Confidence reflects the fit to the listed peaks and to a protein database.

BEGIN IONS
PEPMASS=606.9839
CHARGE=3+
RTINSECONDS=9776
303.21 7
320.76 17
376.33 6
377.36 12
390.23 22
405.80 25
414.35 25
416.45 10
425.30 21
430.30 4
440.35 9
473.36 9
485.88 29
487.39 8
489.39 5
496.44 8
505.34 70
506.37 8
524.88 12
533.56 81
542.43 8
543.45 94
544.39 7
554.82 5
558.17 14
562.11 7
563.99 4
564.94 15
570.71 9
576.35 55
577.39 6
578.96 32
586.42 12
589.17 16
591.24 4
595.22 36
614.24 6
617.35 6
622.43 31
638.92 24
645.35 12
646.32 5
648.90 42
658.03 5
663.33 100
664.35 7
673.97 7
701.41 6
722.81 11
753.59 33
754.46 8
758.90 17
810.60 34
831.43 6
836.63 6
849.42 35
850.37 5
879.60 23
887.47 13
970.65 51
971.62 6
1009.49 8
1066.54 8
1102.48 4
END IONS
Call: [TMT6plex]-SLLPLGC[Carbamidomethyl]WSADSQR (high)
Chemical formula: C76[13C]4H128N21[15N]O24S; Mass error: +0.1 ppm; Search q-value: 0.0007; Taxon: Homo sapiens; Observed mass: 1817.930 Da; Termini: one end was not made by the enzyme
Fragment matches: 303.21 (y2) | 390.23 (y3) | 505.34 (y4) | 576.35 (y5) | 663.33 (y6) | 849.42 (y7) | 425.30 (y7 2+) | 1009.49 (y8) | 1066.54 (y9) | 533.56 (y9 2+) | 638.92 (y11 2+) | 430.30 (b2) | 543.45 (b3) | 320.76 (b4 2+) | 753.59 (b5) | 377.36 (b5 2+) | 810.60 (b6) | 405.80 (b6 2+) | 970.65 (b7) | 485.88 (b7 2+) | 578.96 (b8 2+) | 658.03 (b10 2+) | 758.90 (b12 2+) | 487.39 (y4-H2O) | 645.35 (y6-H2O) | 831.43 (y7-H2O) | 416.45 (y7-H2O 2+) | 496.44 (y8-H2O 2+) | 524.88 (y9-H2O 2+) | 648.90 (b10-H2O 2+) | 622.43 (b9 2+ or b4-H2O) | 506.37 (y4 isotope) | 544.39 (b3 isotope) | 577.39 (y5 isotope) | 664.35 (y6 isotope) | 754.46 (b5 isotope) | 850.37 (y7 isotope) | 971.62 (b7 isotope)

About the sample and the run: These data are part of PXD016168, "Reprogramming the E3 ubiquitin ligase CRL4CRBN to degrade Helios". The sample under study is from Homo sapiens. Experimental condition: run type: fraction series; strain: Jurkat; material: cells; health: T-cell acute lymphoblastic leukemia cell line; time: 4 hours; tmt channels: vehicle (DMSO) x3, ALV1 1 µM, ALV2 1 µM; fraction: 13. Proteolysis was carried out with trypsin. MS/MS on Orbitrap Fusion Lumos, fragmentation by CID. Fragment m/z values are accurate only to about 0.5.